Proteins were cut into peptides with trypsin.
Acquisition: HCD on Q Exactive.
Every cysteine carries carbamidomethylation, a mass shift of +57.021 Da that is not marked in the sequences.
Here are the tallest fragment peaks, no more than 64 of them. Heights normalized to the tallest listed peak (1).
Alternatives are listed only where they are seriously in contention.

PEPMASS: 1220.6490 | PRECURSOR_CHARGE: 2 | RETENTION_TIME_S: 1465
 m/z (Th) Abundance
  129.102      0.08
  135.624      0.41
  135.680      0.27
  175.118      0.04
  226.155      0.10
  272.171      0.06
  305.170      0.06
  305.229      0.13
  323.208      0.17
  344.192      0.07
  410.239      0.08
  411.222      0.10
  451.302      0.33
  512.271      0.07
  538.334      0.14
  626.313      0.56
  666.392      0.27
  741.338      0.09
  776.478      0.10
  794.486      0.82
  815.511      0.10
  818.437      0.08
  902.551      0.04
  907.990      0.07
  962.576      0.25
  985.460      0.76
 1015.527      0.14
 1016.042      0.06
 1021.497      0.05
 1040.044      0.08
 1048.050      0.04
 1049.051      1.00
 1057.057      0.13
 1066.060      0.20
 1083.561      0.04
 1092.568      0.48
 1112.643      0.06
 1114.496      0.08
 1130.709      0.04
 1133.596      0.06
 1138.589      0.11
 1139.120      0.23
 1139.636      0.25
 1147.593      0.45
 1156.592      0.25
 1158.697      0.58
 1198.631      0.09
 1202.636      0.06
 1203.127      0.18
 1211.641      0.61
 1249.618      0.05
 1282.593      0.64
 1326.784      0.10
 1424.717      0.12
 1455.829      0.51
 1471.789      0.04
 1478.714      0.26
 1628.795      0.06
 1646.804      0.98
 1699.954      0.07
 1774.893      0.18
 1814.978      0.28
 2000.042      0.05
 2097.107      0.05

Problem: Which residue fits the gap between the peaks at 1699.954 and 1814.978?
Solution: A difference of 115.024 is observed; it matches aspartate (D), residue mass 115.027.

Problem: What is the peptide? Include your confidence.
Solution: KQSPPKKPAPVPAEPFDNTTYK (secure)

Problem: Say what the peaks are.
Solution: 129.102 (y1-18), 226.155 (int PK), 323.208 (int PPK), 344.192 (b3), 410.239 (int SPPK), 411.222 (y3), 451.302 (int PPKK), 512.271 (y4), 626.313 (y5), 666.392 (b6), 741.338 (y6), 776.478 (b7-18), 794.486 (b7), 907.990 (b17^2+), 962.576 (b9), 985.460 (y8), 1015.527 (b19^2+), 1040.044 (y19-18^2+), 1049.051 (y19^2+), 1057.057 (b20-18^2+), 1066.060 (b20^2+), 1083.561 (y20-18^2+), 1092.568 (y20^2+), 1114.496 (y9), 1130.709 (a11), 1138.589 (b21-18^2+), 1147.593 (b21^2+), 1156.592 (y21^2+), 1158.697 (b11), 1211.641 (prec-18^2+), 1282.593 (y11), 1326.784 (b13), 1455.829 (b14), 1478.714 (y13), 1628.795 (y15-18), 1646.804 (y15), 1699.954 (b16), 1774.893 (y16), 1814.978 (b17), 2000.042 (y18), 2097.107 (y19)

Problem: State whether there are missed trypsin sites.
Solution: Missed cleavage count: 2; located after K1 and K6.

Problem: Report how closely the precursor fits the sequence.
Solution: By calculation the m/z is 1220.6472, which means an error of +1.5 ppm.

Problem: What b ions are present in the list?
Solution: b3, b6, b7, b9, b11, b13, b14, b16, b17, b19, b20 and b21.